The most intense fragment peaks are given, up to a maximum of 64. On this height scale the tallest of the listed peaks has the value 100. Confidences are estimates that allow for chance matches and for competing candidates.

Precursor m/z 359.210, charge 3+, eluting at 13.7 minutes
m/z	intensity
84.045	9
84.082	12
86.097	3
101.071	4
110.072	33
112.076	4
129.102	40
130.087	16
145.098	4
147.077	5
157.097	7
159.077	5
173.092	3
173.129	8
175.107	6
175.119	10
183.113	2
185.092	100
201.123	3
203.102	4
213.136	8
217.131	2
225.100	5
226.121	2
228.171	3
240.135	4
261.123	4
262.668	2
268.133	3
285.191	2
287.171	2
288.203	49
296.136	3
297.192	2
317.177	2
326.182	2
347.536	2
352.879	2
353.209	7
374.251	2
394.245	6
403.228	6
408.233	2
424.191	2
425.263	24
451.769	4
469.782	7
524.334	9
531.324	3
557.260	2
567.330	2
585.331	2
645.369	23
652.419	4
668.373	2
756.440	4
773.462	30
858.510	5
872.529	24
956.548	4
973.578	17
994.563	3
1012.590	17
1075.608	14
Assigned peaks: 84.045 (immonium Q-NH3) | 84.082 (immonium K-NH3) | 86.097 (immonium L/I) | 101.071 (immonium Q) | 110.072 (immonium H) | 175.119 (y1) | 213.136 (y3^2+) | 225.100 (b2) | 262.668 (y4^2+) | 268.133 (b5-NH3^2+) | 288.203 (y2) | 296.136 (b3) | 317.177 (b6-H2O^2+) | 326.182 (b6^2+) | 353.209 (p-H2O^3+) | 408.233 (y3-NH3) | 424.191 (b4) | 425.263 (y3) | 469.782 (y8^2+) | 524.334 (y4) | 652.419 (y5) | 1075.608 (p)
Candidate: HSAQKVHLR
Certainty: 99%
Next best: n/a
Theoretical neutral mass: 1074.6047 Da
Explained intensity: 36%
Cleavages seen: 8 of 8
From protein: Telomere-associated protein RIF1 (RIF1, Q5UIP0)
Residues: 194-202
Species: Homo sapiens
Neutral mass: 1074.608 Da
Likely co-fragmented peptide: TTVKNKDIR, charge 3, m/z 358.88; its peaks: 203.102 (b2) | 403.228 (y3) | 531.324 (y4) | 645.369 (y5) | 773.462 (y6) | 872.529 (y7) | 973.578 (y8)

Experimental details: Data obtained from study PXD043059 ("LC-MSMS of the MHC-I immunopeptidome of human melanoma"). This sample is of Homo sapiens origin. Sample details: extract: MHC class I immunoprecipitated peptides. The experiment did not involve protease digestion of the sample. For these measurements the instrument was orbitrap.